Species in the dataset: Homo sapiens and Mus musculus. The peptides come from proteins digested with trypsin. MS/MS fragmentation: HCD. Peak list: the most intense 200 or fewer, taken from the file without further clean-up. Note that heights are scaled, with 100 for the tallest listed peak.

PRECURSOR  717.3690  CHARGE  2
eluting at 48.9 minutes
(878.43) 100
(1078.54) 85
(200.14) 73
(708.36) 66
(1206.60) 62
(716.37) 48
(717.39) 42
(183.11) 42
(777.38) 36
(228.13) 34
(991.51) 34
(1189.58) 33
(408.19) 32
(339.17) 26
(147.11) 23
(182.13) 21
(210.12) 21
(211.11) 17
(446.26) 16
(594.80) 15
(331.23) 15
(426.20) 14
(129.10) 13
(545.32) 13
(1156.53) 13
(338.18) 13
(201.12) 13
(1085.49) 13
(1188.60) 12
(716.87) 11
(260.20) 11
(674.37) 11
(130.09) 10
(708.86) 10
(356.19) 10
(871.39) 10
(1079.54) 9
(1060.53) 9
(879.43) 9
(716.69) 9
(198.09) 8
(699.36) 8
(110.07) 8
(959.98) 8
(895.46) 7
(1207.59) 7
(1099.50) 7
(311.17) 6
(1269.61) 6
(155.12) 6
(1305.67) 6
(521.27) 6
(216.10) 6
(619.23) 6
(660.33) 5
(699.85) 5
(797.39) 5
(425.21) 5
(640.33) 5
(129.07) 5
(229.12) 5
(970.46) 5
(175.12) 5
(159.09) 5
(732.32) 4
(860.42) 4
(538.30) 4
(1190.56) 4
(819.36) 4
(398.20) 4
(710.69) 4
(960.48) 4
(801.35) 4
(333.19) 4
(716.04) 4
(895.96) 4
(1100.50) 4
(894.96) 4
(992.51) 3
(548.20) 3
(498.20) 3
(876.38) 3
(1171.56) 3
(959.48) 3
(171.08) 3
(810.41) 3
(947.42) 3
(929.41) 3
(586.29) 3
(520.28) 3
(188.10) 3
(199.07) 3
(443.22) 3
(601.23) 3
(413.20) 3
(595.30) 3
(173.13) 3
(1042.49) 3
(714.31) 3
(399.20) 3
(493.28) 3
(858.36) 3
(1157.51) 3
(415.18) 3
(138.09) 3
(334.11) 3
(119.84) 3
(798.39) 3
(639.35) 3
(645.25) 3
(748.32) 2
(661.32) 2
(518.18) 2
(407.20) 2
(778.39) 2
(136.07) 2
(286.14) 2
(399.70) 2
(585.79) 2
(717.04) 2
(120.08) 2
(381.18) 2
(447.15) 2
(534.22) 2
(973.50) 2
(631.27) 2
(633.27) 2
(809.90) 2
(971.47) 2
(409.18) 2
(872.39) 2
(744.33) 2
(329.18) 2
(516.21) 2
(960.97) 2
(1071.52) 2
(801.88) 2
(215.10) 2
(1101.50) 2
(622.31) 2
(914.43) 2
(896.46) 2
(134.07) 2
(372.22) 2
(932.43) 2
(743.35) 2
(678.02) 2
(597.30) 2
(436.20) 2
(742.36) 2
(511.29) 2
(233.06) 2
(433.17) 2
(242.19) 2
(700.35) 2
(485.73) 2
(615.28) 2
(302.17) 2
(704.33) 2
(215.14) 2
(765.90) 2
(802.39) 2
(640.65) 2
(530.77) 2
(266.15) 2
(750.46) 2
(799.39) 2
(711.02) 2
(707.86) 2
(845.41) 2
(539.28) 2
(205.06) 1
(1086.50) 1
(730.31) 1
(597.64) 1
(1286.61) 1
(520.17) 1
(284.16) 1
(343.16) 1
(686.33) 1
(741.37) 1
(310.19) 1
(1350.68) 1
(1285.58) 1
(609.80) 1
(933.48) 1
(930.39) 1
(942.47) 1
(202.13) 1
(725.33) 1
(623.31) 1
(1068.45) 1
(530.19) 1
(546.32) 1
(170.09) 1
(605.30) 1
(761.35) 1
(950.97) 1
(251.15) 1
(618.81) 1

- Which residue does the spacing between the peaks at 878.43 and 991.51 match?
  Difference 113.08, in line with leucine or isoleucine (L/I) (residue mass 113.08).

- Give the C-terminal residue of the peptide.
  The residue is lysine (K).

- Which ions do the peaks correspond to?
    147.11 y1 +K
  260.20 y2 +L
  331.23 y3 +A
  446.26 y4 +D
  545.32 y5 +V
  674.37 y6 +E
  777.38 y7 +C
  878.43 y8 +T
  991.51 y9 +L
  1078.54 y10 +S
  1206.60 y11 +Q
  1305.67 y12 +V
  228.13 b2 +QV
  356.19 b3 +Q
  443.22 b4 +S
  129.10 y1-H2O
  130.09 y1-NH3
  242.19 y2-H2O
  860.42 y8-H2O
  973.50 y9-H2O
  1060.53 y10-H2O
  530.77 y10-H2O 2+
  1188.60 y11-H2O
  1189.58 y11-NH3
  594.80 y11-H2O 2+
  210.12 b2-H2O
  211.11 b2-NH3
  338.18 b3-H2O
  339.17 b3-NH3
  425.21 b4-H2O
  426.20 b4-NH3
  538.30 b5-H2O
  539.28 b5-NH3
  639.35 b6-H2O
  640.33 b6-NH3
  742.36 b7-H2O
  871.39 b8-H2O
  970.46 b9-H2O
  1085.49 b10-H2O
  1156.53 b11-H2O
  1157.51 b11-NH3
  1269.61 b12-H2O
  200.14 a2
  708.36 precursor-H2O 2+
  173.13 SL-CO internal
  183.11 SL-H2O internal
  188.10 QS-CO internal
  198.09 QS-H2O internal
  201.12 SL internal
  205.06 TC internal
  215.10 VD internal
  215.14 LT internal
  216.10 QS internal
  229.12 EV internal
  233.06 CE internal
  284.16 SLT-H2O internal
  286.14 VDA internal
  302.17 SLT internal
  311.17 QSL-H2O internal
  329.18 QSL internal
  334.11 TCE internal
  415.18 EVDA internal
  433.17 TCEV internal
  202.13 SL internal iso1
  595.30 y11-H2O 2+ iso1
  708.86 precursor-H2O 2+ iso1
  778.39 y7 iso1
  872.39 b8-H2O iso1
  879.43 y8 iso1
  971.47 b9-H2O iso1
  992.51 y9 iso1
  1079.54 y10 iso1
  1086.50 b10-H2O iso1

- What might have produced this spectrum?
  #1 QVQSLTCEVDALK [almost certain, 99%]